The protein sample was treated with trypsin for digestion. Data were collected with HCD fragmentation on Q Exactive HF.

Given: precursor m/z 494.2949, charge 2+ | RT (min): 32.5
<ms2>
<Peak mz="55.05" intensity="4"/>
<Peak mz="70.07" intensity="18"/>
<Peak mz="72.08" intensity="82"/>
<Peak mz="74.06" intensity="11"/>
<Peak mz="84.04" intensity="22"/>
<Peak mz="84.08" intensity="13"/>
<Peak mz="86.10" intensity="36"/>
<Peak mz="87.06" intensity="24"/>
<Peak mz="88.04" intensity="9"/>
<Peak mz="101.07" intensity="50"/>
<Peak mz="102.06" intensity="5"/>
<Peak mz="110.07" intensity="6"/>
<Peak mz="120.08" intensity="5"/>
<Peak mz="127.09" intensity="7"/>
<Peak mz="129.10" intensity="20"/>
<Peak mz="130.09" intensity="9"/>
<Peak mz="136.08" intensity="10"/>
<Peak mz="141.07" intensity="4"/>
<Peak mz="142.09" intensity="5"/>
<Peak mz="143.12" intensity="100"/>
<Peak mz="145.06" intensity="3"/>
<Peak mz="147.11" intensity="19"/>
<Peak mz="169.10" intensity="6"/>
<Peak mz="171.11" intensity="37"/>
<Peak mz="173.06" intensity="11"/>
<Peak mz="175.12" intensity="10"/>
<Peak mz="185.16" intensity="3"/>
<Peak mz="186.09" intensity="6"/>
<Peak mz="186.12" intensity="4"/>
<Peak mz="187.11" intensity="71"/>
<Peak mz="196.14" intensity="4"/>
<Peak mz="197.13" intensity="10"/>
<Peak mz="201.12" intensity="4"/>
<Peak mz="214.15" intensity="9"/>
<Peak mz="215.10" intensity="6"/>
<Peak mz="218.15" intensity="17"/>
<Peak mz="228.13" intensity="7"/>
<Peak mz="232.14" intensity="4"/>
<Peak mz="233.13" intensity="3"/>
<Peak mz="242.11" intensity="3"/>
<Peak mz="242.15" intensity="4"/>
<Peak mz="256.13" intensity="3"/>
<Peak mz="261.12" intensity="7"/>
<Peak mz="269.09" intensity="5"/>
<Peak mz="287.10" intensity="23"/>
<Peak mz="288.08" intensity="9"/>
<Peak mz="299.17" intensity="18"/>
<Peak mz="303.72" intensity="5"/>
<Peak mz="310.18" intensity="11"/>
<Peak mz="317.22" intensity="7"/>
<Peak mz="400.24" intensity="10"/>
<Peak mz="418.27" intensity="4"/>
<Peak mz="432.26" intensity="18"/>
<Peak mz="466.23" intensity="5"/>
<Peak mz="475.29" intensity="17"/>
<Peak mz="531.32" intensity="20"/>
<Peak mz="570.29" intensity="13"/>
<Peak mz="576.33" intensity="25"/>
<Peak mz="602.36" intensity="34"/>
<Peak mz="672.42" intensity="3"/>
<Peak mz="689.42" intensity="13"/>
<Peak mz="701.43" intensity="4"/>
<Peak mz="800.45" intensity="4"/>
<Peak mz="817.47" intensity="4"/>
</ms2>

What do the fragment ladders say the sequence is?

Precursor m/z 494.2949, charge 2+, neutral mass 986.575 Da.

y series, read from the C-terminus, starting from water plus a proton (19.018):
y1 147.11: +128.09 = K
y2 218.15: +71.04 = A
y3 317.22: +99.07 = V
y4 418.27: +101.05 = T
y5 475.29: +57.02 = G
y6 576.33: +101.04 = T
y7 689.42: +113.09 = L/I
y8 817.47: +128.05 = Q
Beyond the last y ion, up to the whole peptide (MH+): 170.11 = maybe A + V, or G + L/I; order not shown

The b ladder begins at 1.007 (a proton) and is read from the N-terminus:
b2 171.11: +170.10 = maybe A + V, or G + L/I; order not shown
b3 299.17: +128.06 = Q

Putting the steps together: <gap 170.10>QLTGTVAK. This is not a full sequence. Leu and Ile weigh the same, so both are written L.

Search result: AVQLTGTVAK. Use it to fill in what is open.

AV accounts for the 170.10 gap (calc. 170.106).
The peptide's calculated mass is 986.576 Da.

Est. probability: 0.99
Assigned peaks: 72.08 is V immonium | 74.06 is T immonium | 84.04 is Q-NH3 immonium | 84.08 is K-NH3 immonium | 86.10 is L/I immonium | 101.07 is Q immonium | 129.10 is y1-H2O | 130.09 is y1-NH3 | 143.12 is a2 | 147.11 is y1 | 171.11 is b2 | 201.12 is y2-NH3 | 214.15 is internal-QL-CO | 218.15 is y2 | 228.13 is internal-VQ | 242.15 is internal-QL | 299.17 is b3 | 317.22 is y3 | 400.24 is y8-H2O++ | 418.27 is y4 | 475.29 is y5 | 576.33 is y6 | 689.42 is y7 | 800.45 is y8-NH3 | 817.47 is y8
Probable second peptide in the scan: DGNVAVTVGR [z=2] - 173.06 is b2 | 175.12 is y1 | 232.14 is y2 | 287.10 is b3 | 432.26 is y4 | 531.32 is y5 | 602.36 is y6 | 701.43 is y7